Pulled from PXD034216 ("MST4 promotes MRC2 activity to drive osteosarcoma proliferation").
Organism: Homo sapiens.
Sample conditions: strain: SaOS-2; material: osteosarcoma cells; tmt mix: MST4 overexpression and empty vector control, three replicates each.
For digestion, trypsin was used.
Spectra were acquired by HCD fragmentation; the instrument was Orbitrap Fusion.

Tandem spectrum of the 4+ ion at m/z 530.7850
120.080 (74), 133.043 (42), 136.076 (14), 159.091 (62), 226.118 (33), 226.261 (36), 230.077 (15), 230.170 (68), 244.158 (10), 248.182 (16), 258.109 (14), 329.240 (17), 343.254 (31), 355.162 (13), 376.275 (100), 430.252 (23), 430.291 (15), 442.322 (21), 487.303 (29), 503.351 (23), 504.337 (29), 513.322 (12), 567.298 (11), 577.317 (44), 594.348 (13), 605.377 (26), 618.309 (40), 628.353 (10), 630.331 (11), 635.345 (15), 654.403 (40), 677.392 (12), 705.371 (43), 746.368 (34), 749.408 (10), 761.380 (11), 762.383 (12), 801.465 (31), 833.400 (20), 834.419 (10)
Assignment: [+229.1629]-IC[+57.0215]DQWDNLGALTQK[+229.1629]
Estimated confidence: fairly high, 90%
PTMs: a TMT 6/10/11-plex tag on the N-terminus, carbamidomethylation on C2 and a TMT 6/10/11-plex tag on K14 | Error: -1.4 ppm | Share of listed intensity explained: 43% | Organism: Homo sapiens | Neutral mass: 2119.111 Da | Residues whose order the peaks leave open: C2-D3, W5-L11
Ions assigned: Imm-C(cam) (133.043); Imm-W (159.091); whole tag (230.170); y2-NH3(2+) (244.158); b1 (343.254); y1 (376.275); y2-NH3 (487.303); y2 (504.337); y3 (605.377); b3 (618.309); b4 (746.368)